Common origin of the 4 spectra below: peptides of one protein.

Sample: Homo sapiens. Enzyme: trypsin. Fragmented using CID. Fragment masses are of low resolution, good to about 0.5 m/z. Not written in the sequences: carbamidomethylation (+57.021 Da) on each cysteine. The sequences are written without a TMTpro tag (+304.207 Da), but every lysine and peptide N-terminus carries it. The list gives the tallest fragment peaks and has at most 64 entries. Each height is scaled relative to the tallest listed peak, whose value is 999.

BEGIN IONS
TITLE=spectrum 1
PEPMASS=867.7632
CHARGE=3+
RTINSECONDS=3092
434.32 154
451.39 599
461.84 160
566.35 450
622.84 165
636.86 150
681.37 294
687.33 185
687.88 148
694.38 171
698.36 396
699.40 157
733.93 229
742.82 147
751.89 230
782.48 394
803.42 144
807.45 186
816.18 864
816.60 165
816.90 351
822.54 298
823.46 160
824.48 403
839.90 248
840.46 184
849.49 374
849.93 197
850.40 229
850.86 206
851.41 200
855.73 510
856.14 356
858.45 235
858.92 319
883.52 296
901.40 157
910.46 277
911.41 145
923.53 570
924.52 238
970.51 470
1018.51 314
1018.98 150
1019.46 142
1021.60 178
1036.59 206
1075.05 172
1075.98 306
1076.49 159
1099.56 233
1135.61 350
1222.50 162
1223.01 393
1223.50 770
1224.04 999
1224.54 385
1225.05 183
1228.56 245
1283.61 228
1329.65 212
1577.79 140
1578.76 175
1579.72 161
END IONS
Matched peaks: b1 (434.32), y1 (451.39), y2 (566.35), b8^2 or y14^3 (636.86), y3 (681.37), b9^2 (687.33), b3 (694.38), y10^2 (733.93), b10^2 (751.89), y4 (782.48), b11-18^2 (807.45), b11^2 (816.18), b4 (822.54), b4 M+1 (823.46), y12^2 (839.90), y5 (883.52), b13-18^2 (901.40), b13^2 (910.46), b5 (923.53), b5 M+1 (924.52), y6 (970.51), b15^2 (1018.51), b16^2 (1075.98), y7 (1099.56), b7 (1135.61), y8 (1228.56), y9 (1329.65)
Suggested sequence: ELFQTPDHTEESTTDDK [0.99]

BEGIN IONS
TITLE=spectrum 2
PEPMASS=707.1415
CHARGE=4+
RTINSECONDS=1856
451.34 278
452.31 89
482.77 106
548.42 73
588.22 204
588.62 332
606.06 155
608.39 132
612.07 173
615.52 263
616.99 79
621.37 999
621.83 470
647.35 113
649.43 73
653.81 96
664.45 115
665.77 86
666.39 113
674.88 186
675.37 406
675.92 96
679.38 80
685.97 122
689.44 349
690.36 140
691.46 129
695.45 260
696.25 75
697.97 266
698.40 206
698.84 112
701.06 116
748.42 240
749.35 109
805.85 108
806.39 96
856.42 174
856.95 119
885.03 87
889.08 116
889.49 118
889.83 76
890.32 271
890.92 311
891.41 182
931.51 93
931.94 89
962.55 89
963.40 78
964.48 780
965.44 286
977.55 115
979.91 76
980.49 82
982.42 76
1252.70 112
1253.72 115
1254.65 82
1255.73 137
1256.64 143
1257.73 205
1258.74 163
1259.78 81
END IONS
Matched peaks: y1 (451.34), y1 M+1 (452.31), y6^2 (482.77), y2-18 (548.42), b10^3 (588.62), b8^2 (608.39), y11^3 (616.99), b11^3 (621.37), b3 (647.35), b9^2 (665.77), y3 (695.45), y3 M+1 (696.25), y9^2 (805.85), y10^2 (856.42), b11^2 (931.51), y6 (964.48), y6 M+1 (965.44), b6 (977.55), b12^2 (979.91)
Suggested sequence: QLTQTTHTDKVPGDEDK [0.99]

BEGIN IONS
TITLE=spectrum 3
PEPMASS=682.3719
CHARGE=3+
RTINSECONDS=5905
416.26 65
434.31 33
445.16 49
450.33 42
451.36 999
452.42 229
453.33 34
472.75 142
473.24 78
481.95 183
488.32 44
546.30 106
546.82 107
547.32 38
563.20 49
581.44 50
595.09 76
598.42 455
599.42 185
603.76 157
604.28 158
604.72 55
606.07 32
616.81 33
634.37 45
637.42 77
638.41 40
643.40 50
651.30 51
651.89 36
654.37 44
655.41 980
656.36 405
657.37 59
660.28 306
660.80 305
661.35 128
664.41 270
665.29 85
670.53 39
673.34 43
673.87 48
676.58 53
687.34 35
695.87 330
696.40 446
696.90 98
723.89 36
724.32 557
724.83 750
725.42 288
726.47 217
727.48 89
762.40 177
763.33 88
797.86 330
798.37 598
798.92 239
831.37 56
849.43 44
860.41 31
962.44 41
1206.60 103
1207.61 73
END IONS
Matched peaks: y1 (451.36), y1 M+1 (452.42), b6-18^2 (472.75), b6^2 (481.95), b7^2 (546.30), b2 (563.20), y2-17 (581.44), y2 (598.42), y2 M+1 (599.42), b8^2 (604.28), b3 (634.37), y3-18 (637.42), b9-18^2 (651.30), y3 (655.41), y3 M+1 (656.36), b9^2 (660.28), b10^2 (695.87), b11^2 (724.83), y4 (726.47), y4 M+1 (727.48), b4 (762.40), b4 M+1 (763.33), b12^2 (798.37), b5-18 (831.37), b5 (849.43), b6 (962.44), b8 (1206.60), b8 M+1 (1207.61)
Suggested sequence: EEAQSLEDLAGFK [0.99]

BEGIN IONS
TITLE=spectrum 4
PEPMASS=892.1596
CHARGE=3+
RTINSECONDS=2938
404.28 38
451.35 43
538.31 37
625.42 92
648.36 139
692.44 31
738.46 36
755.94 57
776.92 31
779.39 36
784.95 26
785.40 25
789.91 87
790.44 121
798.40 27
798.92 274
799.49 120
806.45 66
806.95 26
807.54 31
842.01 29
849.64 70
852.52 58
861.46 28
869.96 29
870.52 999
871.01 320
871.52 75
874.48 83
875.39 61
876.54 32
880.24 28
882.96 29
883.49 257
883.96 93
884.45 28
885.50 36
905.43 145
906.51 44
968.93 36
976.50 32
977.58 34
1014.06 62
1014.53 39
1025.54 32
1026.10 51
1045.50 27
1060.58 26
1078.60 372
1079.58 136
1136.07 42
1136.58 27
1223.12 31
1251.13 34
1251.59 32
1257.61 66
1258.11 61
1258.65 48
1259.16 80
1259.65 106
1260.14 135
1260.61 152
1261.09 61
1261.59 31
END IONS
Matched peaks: b1 (404.28), y1 (451.35), y2 (538.31), y3 (625.42), b3 (648.36), y4 (738.46), y8^2 (755.94), b10-18^2 (789.91), b5 (790.44), b10^2 (798.92), y9^2 (806.45), y10^2 (842.01), y5 (852.52), y11^2 (885.50), b6 (905.43), b6 M+1 (906.51), y14^2 (1014.06), b14^2 (1025.54), b8-18 (1045.50), y7 (1078.60), y7 M+1 (1079.58), y16^2 (1136.07)
Suggested sequence: VEDAADSATKPENLSSK [0.99]

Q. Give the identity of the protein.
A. Proliferation marker protein Ki-67 (MKI67, P46013).